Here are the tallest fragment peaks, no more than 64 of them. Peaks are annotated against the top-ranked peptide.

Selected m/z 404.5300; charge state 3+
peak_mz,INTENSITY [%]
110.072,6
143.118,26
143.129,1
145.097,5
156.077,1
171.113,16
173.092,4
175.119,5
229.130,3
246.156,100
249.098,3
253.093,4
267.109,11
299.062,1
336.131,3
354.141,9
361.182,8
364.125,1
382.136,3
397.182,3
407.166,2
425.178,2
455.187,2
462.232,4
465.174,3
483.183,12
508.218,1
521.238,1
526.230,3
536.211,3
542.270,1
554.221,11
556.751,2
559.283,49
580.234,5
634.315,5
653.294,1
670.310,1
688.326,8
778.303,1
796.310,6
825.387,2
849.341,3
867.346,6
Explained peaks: 110.07 -> Imm-H; 143.12 -> a(2); 145.10 -> int(AT-CO); 171.11 -> b(2); 173.09 -> int(AT); 175.12 -> y(1); 229.13 -> y(2)-NH3; 246.16 -> y(2); 249.10 -> int(HE-H2O); 253.09 -> int(DH); 267.11 -> int(HE); 336.13 -> int(TDH-H2O); 354.14 -> int(TDH); 361.18 -> y(3); 364.13 -> int(DHE-H2O); 382.14 -> int(DHE); 425.18 -> int(ATDH); 462.23 -> y(4); 483.18 -> int(TDHE); 521.24 -> y(9)(2+); 556.75 -> y(10)(2+); 559.28 -> y(5); 653.29 -> b(6); 670.31 -> y(6)-H2O; 688.33 -> y(6); 825.39 -> y(7)
Candidate sequences: {"VATDHEPTDAR": "strong"}
PTMs: none; Molecular formula: C49H78N16O20; Theoretical neutral mass: 1210.5578 Da; Bonds covered: 9 of 10; From protein: Glutamyl aminopeptidase (ENPEP, Q07075); Organism: Homo sapiens; Neutral mass: 1210.568 Da; Order not fixed by the main ion series: T3-D4

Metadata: Source species: Homo sapiens. Fragment ions were generated by HCD.